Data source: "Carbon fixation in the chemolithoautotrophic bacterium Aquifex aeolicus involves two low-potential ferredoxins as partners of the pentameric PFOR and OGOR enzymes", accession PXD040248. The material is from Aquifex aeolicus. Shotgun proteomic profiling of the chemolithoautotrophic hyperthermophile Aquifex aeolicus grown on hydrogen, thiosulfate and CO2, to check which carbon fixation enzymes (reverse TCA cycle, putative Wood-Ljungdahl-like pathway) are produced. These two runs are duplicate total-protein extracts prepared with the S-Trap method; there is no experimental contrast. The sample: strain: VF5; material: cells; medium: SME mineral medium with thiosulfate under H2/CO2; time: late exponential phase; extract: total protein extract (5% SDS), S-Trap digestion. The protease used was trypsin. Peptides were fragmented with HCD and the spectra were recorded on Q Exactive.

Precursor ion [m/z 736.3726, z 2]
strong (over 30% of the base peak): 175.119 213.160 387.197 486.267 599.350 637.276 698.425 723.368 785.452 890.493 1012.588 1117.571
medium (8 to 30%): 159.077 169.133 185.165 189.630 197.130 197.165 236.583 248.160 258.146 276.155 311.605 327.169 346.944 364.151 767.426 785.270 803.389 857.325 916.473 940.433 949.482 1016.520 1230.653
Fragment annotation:
ion	m/z
y1	175.12
y3	387.20
y4	486.27
y5	599.35
y6	698.43
y7	785.45
y9	1012.59
b2	159.08
Best hit: ASDGENLSVIVPDR (almost certain, 99%)
Modifications: none
Formula: C61H102N18O24
Precursor mass error: -0.5 ppm
Matched intensity: 36%
Bond coverage: 8 of 13
Order not shown by the fragments: A1-S2, D3-E5, N6-L7, P12-D13